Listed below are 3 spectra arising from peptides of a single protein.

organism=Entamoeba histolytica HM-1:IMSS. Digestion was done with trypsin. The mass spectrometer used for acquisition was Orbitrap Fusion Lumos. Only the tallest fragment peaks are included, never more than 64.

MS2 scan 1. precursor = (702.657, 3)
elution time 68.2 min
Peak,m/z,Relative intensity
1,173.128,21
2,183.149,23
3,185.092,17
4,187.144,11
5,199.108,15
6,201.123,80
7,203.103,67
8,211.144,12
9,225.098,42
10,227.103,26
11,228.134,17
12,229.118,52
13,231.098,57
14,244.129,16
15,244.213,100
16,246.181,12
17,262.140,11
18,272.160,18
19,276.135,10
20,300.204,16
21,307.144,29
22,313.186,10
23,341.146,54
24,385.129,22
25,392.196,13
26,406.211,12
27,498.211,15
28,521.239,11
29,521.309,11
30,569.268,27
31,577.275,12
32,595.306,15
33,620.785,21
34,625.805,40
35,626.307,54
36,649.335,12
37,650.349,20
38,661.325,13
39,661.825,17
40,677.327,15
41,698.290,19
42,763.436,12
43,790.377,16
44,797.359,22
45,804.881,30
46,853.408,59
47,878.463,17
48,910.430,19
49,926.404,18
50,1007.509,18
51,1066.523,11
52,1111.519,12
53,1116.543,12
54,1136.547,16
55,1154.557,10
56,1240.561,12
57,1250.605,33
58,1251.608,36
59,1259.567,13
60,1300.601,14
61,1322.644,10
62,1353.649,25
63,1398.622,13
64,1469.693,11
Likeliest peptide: TEVDKM(+15.99)SYEEDLEQFVK
Estimated confidence: confident
Peak identities: y2 = 246.18; y4 = 521.31; y5 = 650.35; y6 = 763.44; y7 = 878.46; y8 = 1007.51; y9 = 1136.55; b2 = 231.10; a2 = 203.10

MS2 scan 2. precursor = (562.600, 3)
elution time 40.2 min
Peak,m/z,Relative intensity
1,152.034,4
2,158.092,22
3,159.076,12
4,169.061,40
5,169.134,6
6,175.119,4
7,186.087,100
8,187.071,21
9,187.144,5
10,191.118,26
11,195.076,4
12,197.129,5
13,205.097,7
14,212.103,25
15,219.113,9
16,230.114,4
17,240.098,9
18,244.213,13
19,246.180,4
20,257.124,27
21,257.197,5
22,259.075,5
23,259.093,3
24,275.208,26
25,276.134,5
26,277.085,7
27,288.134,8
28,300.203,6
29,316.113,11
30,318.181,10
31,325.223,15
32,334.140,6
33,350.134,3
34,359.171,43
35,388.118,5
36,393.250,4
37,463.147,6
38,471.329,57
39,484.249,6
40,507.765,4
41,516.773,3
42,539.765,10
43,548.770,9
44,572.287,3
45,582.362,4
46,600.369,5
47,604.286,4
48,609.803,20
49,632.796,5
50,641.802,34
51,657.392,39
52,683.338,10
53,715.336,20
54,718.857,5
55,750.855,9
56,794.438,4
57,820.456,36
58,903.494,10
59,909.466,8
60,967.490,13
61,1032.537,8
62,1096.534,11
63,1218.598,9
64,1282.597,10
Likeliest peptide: ANAFGEEM(+15.99)YGEPVKK
Estimated confidence: confident
Peak identities: y2 = 275.21; y4 = 471.33; y5 = 600.37; y6 = 657.39; y7 = 820.46; y8 = 967.49; y8²⁺ = 484.25; y9 = 1096.53; y9²⁺ = 548.77; y11 = 1282.60; y11²⁺ = 641.80; y12²⁺ = 715.34; y13²⁺ = 750.86; b2 = 186.09; b3 = 257.12; y2-H2O = 257.20; y5-H2O = 582.36; y8-CH4SO = 903.49; y9-CH4SO = 1032.54; y9-CH4SO²⁺ = 516.77; y9-H2O²⁺ = 539.77; y10-H2O²⁺ = 604.29; y11-CH4SO = 1218.60; y11-CH4SO²⁺ = 609.80; y11-H2O²⁺ = 632.80; y12-CH4SO²⁺ = 683.34; y13-CH4SO²⁺ = 718.86; b2-NH3 = 169.06; b3-NH3 = 240.10; a2 = 158.09; internal-GE-CO = 159.08; internal-PV-CO = 169.13; internal-GE = 187.07; internal-AF-CO = 191.12; internal-PV = 197.13; internal-FG = 205.10; internal-AF = 219.11; internal-EM(+15.99)-H2O = 259.08; internal-EE = 259.09; internal-AFG = 276.13; internal-EM(+15.99) = 277.09; internal-GEE = 316.11; internal-PVK = 325.22; internal-FGE = 334.14; internal-YGE = 350.13; internal-GEEM(+15.99) = 463.15

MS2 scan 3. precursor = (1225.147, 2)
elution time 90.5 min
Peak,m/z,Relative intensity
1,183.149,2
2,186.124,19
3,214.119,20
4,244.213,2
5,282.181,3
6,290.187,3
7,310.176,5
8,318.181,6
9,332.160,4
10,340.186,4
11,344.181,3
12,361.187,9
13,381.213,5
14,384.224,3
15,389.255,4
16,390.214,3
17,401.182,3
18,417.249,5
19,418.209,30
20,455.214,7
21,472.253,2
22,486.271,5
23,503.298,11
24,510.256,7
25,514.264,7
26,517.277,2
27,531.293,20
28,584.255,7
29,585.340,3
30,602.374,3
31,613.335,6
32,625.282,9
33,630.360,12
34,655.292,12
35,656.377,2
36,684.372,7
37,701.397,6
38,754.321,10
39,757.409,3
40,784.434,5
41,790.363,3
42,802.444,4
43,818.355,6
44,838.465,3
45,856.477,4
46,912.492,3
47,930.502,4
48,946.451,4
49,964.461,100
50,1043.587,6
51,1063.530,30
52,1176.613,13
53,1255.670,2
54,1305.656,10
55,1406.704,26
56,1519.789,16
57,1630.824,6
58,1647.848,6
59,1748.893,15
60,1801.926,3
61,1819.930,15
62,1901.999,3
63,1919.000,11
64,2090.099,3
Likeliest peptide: NVFGIVATQLTEIVPIEDEAYK
Estimated confidence: confident
Peak identities: y2 = 310.18; y3 = 381.21; y4 = 510.26; y5 = 625.28; y6 = 754.32; y8 = 964.46; y9 = 1063.53; y10 = 1176.61; y11 = 1305.66; y12 = 1406.70; y13 = 1519.79; y14 = 1647.85; y15 = 1748.89; y16 = 1819.93; y17 = 1919.00; b2 = 214.12; b3 = 361.19; b4 = 418.21; b5 = 531.29; b6 = 630.36; b7 = 701.40; b8 = 802.44; b9 = 930.50; b10 = 1043.59; y8-H2O = 946.45; y14-NH3 = 1630.82; y16-H2O = 1801.93; b4-NH3 = 401.18; b5-NH3 = 514.26; b6-NH3 = 613.34; b7-NH3 = 684.37; b8-H2O = 784.43; b9-H2O = 912.49; b12-H2O = 1255.67; a2 = 186.12; a4 = 390.21; a5 = 503.30; internal-FGI = 318.18; internal-PIE = 340.19; internal-LTE = 344.18; internal-VFGI = 417.25; internal-PIED = 455.21; internal-PIEDE = 584.26; internal-PIEDEA = 655.29

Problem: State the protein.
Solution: F-BAR domain-containing protein (EHI_065490, B1N368).

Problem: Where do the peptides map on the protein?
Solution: ANAFGEEMYGEPVKK (201-215), NVFGIVATQLTEIVPIEDEAYK (233-254), TEVDKMSYEEDLEQFVK (258-274).

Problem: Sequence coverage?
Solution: 54/378 residues (14%).